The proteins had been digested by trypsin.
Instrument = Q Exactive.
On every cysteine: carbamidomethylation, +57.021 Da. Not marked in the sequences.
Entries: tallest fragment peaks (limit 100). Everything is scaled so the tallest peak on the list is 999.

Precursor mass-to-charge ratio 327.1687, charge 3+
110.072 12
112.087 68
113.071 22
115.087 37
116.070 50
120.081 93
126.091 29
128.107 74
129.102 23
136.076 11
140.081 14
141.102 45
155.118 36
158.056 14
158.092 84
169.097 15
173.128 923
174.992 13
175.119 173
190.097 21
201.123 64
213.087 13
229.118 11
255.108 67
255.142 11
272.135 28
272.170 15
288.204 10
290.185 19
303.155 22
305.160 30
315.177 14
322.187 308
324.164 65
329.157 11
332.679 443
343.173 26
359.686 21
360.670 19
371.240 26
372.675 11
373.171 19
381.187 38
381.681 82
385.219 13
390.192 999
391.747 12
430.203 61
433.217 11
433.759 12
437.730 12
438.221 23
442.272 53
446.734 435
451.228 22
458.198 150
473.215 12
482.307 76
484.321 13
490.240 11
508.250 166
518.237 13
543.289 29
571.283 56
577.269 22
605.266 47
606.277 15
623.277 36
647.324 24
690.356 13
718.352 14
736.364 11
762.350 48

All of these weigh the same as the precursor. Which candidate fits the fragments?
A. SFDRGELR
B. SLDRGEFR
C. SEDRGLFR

Candidate B: SLDRGEFR. Counting the matched b and y ions gives 3 for A, 8 for B and 3 for C.

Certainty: 0.99
Assigned peaks: 112.087 is imm R-NH3, 120.081 is imm F, 158.092 is y1-NH3, 173.128 is a2, 175.119 is y1, 201.123 is b2, 229.118 is internal-LD, 272.135 is internal-DR, 305.160 is y2-NH3, 322.187 is y2, 324.164 is y5-NH3++, 329.157 is internal-DRG, 332.679 is y5++, 343.173 is internal-RGE, 381.187 is y6-H2O++, 381.681 is y6-NH3++, 385.219 is internal-LDR, 390.192 is y6++, 433.217 is y3-H2O, 437.730 is y7-H2O++, 438.221 is y7-NH3++, 446.734 is y7++, 451.228 is y3, 458.198 is internal-DRGE, 490.240 is y4-H2O, 508.250 is y4, 647.324 is y5-NH3, 762.350 is y6-NH3